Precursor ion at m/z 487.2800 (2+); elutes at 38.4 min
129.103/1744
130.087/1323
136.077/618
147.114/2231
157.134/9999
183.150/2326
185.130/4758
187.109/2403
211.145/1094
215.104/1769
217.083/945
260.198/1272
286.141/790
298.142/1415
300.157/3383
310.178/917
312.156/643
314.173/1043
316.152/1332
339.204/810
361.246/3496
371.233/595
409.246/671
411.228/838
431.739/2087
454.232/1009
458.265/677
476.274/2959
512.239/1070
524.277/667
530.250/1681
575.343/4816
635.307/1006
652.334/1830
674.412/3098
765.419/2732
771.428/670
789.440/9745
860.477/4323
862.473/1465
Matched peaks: 129.103 y1-H2O | 130.087 y1-NH3 | 147.114 y1 | 157.134 a2 | 185.130 b2 | 187.109 int(DV-CO) | 215.104 int(DV) | 217.083 int(DT) | 260.198 y2 | 286.141 int(ADV) | 298.142 int(VDT-H2O) | 300.157 b3 | 314.173 int(DVV) | 316.152 int(VDT) | 361.246 y3 | 458.265 y4-H2O | 476.274 y4 | 575.343 y5 | 674.412 y6 | 771.428 y7-H2O | 789.440 y7 | 860.477 y8
Assignment: LADVVDTLK 0.90
Modifications: none
Formula: C43H76N10O15
Calculated mass: 972.5492 Da
Matched intensity: 74%
Cleavages seen: 8 of 8
Measured neutral mass: 972.545 Da

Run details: Organism of origin: Homo sapiens. Tandem mass spectra were obtained by HCD.